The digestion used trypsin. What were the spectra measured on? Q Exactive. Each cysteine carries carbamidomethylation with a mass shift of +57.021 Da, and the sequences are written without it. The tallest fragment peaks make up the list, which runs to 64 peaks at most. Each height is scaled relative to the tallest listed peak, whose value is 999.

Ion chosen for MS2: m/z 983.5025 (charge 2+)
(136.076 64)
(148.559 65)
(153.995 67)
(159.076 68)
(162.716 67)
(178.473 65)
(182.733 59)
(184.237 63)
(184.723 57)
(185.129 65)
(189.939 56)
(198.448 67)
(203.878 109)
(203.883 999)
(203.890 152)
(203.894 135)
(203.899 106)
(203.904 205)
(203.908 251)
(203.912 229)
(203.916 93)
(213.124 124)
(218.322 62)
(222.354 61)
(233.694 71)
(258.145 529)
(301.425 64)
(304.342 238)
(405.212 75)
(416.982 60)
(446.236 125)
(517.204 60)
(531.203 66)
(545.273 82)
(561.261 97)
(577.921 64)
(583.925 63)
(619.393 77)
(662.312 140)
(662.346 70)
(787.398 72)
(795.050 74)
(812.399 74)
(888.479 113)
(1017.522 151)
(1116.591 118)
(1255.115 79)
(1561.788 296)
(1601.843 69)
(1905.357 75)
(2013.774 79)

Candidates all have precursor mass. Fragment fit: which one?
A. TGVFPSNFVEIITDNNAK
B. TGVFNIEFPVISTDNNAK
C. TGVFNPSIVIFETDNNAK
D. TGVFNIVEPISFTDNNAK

Option A. The b and y ions that match come to 10 for A, 7 for B, 7 for C and 7 for D.

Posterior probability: 0.99
Annotation:
159.076 b(2)
258.145 b(3)
405.212 b(4)
446.236 y(4)
545.273 int. PSNFV
561.261 y(5)
662.312 y(6)
888.479 y(8)
1017.522 y(9)
1116.591 y(10)
1561.788 y(14)